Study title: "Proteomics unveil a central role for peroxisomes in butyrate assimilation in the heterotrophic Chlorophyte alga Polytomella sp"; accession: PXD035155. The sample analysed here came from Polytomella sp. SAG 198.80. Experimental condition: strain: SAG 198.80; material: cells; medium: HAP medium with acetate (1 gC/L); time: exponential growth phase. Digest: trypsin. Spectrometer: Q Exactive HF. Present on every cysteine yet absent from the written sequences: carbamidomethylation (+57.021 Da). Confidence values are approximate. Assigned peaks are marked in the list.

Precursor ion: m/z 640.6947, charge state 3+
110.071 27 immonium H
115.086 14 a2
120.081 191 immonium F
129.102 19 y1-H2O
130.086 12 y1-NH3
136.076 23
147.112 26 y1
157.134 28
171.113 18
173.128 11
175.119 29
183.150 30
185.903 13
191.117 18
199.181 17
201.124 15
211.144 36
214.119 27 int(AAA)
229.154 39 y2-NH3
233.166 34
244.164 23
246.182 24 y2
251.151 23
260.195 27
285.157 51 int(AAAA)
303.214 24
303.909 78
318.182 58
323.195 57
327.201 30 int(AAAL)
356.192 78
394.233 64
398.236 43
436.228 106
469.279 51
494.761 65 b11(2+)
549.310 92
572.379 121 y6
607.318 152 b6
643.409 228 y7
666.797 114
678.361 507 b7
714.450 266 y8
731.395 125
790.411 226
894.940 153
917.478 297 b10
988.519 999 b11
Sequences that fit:
1. AADLVHAPAAAFAAAAAALVK, 0.90
Monoisotopic mass: 1919.0629 Da; Matched intensity: 66%; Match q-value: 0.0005; Protein: Dihydrolipoyl dehydrogenase (PPAR00522_LOCUS17968, A0A7S0VC90); Location: 622-642; Measured neutral mass: 1919.062 Da